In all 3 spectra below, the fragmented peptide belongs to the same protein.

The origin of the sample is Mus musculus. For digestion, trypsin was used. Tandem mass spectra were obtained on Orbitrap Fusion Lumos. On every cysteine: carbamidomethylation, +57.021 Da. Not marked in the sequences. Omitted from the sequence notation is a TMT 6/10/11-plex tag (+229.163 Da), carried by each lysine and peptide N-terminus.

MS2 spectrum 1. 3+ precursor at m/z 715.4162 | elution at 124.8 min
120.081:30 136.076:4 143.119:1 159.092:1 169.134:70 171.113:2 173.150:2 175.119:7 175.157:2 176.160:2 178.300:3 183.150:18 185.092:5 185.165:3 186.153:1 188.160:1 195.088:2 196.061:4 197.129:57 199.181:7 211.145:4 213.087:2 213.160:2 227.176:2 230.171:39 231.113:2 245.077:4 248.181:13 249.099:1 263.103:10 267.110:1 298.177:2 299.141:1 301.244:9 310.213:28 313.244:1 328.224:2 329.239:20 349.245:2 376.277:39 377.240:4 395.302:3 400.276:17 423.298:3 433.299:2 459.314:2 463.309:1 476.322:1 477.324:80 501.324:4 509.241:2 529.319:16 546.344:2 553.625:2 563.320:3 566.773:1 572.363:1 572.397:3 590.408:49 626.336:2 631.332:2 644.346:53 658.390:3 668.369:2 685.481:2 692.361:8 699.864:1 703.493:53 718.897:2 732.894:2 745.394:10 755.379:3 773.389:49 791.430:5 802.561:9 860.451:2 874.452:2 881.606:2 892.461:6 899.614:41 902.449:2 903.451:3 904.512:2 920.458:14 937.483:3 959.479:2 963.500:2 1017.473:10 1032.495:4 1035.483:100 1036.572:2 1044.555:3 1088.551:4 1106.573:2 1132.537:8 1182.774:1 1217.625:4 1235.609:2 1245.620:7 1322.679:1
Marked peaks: y1 (376.277); y2 (477.324); y3 (590.408); y4 (703.493); y5 (802.561); y6 (899.614); b1 (329.239); b2 (400.276); b3 (529.319); b4 (644.346); b5 (773.389); b6 (920.458); b7 (1035.483); b8 (1132.537); b9 (1245.620); y2-H2O (459.314); y3-H2O (572.397); y4-H2O (685.481); y6-H2O (881.606); b4-H2O (626.336); b5-H2O (755.379); b6-H2O (902.449); b7-H2O (1017.473); a1 (301.244); a3 (501.324); a5 (745.394); a6 (892.461); a9 (1217.625); int. PV-CO (169.134); int. PI-CO (183.150); int. DP-CO (185.092); int. VL-CO (185.165); int. PV (197.129); int. LI-CO (199.181); int. PI (211.145); int. DP (213.087); int. VL (213.160); int. LI (227.176); int. ED (245.077); int. FD (263.103); int. IPV (310.213); int. LIT (328.224); int. IPVL (423.298); immonium F (120.081); intact tag (230.171)
Sequences that fit:
- VAEDEFDPIPVLITK, 99%

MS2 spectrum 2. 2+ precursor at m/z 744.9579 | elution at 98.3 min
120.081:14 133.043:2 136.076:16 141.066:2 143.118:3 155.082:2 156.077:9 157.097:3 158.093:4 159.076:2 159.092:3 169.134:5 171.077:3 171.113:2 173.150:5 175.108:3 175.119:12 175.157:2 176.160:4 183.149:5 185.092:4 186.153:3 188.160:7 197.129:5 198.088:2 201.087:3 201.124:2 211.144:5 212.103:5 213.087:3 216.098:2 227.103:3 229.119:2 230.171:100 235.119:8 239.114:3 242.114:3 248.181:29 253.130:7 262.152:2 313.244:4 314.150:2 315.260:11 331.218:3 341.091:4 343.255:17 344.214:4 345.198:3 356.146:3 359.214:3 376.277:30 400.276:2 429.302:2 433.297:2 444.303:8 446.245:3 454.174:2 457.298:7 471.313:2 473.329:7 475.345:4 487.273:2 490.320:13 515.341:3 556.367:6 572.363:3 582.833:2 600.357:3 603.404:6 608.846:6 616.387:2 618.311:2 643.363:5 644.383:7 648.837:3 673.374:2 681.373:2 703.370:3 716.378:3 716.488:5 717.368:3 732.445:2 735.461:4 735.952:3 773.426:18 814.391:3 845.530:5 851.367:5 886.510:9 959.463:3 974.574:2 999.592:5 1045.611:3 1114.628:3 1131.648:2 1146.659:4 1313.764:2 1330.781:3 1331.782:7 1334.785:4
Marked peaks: y1 (376.277); y2 (490.320); y3 (603.404); y4 (716.488); y5 (845.530); y6 (974.574); y7 (1045.611); y8 (1146.659); b1 (343.255); b2 (444.303); b3 (515.341); b4 (644.383); b5 (773.426); b6 (886.510); b7 (999.592); a1 (315.260); a4 (616.387); precursor-H2O 2+ (735.952); intact tag (230.171)
Sequences that fit:
- LTAEELLNK, 99%

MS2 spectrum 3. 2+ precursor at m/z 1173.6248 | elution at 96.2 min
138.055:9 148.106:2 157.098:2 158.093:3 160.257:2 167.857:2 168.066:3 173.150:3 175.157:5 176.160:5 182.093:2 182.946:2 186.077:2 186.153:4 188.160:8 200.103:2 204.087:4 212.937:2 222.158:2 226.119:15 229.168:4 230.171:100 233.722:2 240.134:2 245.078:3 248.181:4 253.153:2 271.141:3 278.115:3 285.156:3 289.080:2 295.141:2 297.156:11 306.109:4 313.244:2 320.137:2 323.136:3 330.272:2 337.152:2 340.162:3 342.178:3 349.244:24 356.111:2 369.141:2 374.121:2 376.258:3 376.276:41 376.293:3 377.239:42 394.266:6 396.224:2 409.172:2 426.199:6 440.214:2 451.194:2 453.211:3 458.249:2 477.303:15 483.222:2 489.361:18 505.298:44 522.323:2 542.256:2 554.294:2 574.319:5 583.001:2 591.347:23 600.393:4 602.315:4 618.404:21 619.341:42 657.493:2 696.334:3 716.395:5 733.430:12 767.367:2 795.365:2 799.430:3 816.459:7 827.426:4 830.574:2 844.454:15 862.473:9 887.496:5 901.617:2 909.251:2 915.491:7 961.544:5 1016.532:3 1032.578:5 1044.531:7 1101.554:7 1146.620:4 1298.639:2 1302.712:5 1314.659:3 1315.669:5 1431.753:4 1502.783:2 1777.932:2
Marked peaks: y1 (376.276); y2 (489.361); y3 (618.404); y4 (733.430); y5 (862.473); y6 (961.544); y7 (1032.578); y8 (1146.620); y10 (1302.712); y11 (1431.753); y12 (1502.783); b1 (377.239); b2 (505.298); b3 (619.341); b4 (716.395); b5 (844.454); b6 (915.491); b7 (1044.531); b8 (1101.554); b10 (1314.659); y3-H2O (600.393); b3-NH3 (602.315); b5-NH3 (827.426); a1 (349.244); a2 (477.303); a3 (591.347); a5 (816.459); a6 (887.496); a7 (1016.532); int. GV (157.098); int. QA (200.103); int. PQ (226.119); int. ED (245.078); int. GVN (271.141); int. VNA (285.156); int. PQA (297.156); int. QNP (340.162); int. GVNA (342.178); int. EDE-H2O (356.111); int. EDE (374.121); int. PQAE (426.199); int. PQAEG (483.222); intact tag (230.171); b10 iso1 (1315.669)
Sequences that fit:
- FQNPQAEGVNAVEDEIK, 99%

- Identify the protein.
  AP2-associated protein kinase 1 (Aak1, Q3UHJ0).

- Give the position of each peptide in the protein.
  FQNPQAEGVNAVEDEIK (202-218), LTAEELLNK (704-712), VAEDEFDPIPVLITK (911-925).

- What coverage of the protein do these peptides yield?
  Coverage by residue: 41 of 959 (4%).